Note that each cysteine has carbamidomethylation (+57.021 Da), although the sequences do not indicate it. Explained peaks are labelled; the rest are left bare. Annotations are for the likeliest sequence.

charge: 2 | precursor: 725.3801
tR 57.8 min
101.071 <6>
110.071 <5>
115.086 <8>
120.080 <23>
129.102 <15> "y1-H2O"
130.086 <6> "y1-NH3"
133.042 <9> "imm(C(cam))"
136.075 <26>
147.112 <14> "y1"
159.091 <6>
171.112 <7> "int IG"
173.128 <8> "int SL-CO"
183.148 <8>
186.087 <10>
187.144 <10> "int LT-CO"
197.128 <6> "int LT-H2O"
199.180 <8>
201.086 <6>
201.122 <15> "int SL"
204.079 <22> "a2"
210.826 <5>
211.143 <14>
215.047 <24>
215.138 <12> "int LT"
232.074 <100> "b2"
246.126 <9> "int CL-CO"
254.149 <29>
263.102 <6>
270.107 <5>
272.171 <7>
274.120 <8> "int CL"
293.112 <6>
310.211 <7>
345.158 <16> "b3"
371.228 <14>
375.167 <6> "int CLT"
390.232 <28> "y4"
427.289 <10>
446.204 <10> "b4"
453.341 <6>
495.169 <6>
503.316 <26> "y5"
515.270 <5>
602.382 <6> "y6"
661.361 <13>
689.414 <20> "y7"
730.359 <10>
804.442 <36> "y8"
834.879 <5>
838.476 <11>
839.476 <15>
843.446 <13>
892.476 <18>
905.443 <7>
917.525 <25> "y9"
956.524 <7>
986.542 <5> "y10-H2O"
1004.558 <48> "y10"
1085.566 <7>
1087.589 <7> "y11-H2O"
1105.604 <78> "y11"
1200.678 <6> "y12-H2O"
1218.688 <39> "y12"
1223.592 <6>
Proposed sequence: ACLTSLDSVIGSVK (0.99)
Mass error: -6.1 ppm
Intensity explained: 62%
Bonds covered: 10 of 13

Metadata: The analysed material came from Actinia fragacea. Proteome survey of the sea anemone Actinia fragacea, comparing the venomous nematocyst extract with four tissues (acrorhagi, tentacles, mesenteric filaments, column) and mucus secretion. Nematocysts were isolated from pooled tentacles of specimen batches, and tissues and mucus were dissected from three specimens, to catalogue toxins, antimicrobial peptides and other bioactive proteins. Experimental condition: extract: SDT buffer protein extract, trypsin digest. Digested with trypsin. Instrument used: Q Exactive HF. Fragmentation used: HCD.